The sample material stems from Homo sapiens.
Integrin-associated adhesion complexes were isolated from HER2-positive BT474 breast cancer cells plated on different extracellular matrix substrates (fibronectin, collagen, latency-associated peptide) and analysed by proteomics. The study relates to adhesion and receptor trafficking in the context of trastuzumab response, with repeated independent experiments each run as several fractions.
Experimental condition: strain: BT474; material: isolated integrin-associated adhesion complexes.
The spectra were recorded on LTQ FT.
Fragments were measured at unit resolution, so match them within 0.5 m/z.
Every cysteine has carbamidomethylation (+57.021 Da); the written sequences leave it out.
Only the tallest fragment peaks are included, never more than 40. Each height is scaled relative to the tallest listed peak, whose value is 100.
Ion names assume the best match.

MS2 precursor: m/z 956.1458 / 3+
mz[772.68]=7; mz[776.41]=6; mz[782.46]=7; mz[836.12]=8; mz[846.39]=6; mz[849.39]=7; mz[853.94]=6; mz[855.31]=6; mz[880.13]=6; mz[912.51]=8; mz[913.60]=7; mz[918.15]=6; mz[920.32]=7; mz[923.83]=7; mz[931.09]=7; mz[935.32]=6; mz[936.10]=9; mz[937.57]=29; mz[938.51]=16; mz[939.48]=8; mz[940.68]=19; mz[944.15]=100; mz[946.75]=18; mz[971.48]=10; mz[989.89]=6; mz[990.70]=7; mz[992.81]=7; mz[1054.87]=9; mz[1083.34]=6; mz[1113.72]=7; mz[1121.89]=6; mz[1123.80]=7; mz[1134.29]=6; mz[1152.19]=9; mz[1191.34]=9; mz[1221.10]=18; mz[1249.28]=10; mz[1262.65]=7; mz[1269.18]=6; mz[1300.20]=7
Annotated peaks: none made
Match: unknown